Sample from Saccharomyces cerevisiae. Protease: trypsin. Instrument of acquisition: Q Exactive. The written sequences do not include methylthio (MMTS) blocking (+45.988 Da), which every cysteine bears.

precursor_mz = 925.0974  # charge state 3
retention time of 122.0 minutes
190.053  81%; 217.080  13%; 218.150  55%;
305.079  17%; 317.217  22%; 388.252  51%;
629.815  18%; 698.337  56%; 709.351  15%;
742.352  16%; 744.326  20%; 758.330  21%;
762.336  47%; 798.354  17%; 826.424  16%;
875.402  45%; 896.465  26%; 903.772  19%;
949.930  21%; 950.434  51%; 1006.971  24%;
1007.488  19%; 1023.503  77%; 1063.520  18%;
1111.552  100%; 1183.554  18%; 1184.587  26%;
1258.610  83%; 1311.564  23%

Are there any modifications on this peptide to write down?
Yes, it carries acetylation on the N-terminus and oxidation on M1.

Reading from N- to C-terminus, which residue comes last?
K = lysine.

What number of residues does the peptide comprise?
25 residues long.

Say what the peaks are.
218.15 is y2 +AK, 317.22 is y3 +V, 388.25 is y4 +A, 896.47 is y9, 1111.55 is y11 +SQ, 1258.61 is y12 +F, 629.82 is y12^2, 698.34 is y13^2 +H, 949.93 is y18^2, 1184.59 is y22^2, 190.05 is b1 +[Acetyl]-M[Oxidation], 305.08 is b2 +D, 762.34 is b6, 875.40 is b7 +I, 758.33 is b13^2, 1007.49 is y10-17, 744.33 is b6-18, 217.08 is int DT

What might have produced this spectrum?
- [Acetyl]-M[Oxidation]DTDKLISEAESHFSQGNHAEAVAK - secure

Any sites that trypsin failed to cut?
No cut occurred after K5, so the count is 1.

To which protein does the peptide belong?
[PIN+] prion protein RNQ1 (RNQ1, P25367), residues 1 to 25.

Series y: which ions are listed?
y2, y3, y4, y9, y11, y12, y13, y18 and y22.